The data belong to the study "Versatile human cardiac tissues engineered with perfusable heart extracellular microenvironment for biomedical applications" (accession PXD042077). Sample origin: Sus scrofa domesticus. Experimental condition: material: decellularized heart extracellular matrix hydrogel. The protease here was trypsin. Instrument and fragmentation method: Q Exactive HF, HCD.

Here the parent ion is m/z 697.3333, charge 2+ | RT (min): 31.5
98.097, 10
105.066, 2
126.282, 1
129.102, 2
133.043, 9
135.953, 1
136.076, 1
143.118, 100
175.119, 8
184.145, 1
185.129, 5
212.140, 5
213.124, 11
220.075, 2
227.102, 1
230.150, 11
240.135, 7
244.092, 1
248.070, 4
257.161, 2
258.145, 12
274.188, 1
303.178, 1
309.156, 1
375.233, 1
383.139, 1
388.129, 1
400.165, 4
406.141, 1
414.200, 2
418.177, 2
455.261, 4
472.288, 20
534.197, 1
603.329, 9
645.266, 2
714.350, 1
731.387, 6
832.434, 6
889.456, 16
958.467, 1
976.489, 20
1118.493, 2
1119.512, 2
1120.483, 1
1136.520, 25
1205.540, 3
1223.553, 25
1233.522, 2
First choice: [Carbamidomethyl]-ISC[Carbamidomethyl]SGTQMPTVR
Reliability: moderate
Not ruled out: none
Measured neutral mass: 1392.652 Da
Identified fragments: 133.043 is imm C(cam); 143.118 is a1; 175.119 is y1; 220.075 is int(SC[Carbamidomethyl]-CO); 230.150 is a2; 240.135 is b2-H2O; 248.070 is int(SC[Carbamidomethyl]); 257.161 is y2-NH3; 258.145 is b2; 274.188 is y2; 375.233 is y3; 400.165 is b3-H2O; 406.141 is int(C[Carbamidomethyl]SGT); 418.177 is b3; 455.261 is y4-NH3; 472.288 is y4; 603.329 is y5; 645.266 is b6-H2O; 731.387 is y6; 832.434 is y7; 889.456 is y8; 976.489 is y9; 1120.483 is b10; 1136.520 is y10; 1205.540 is y11-H2O; 1223.553 is y11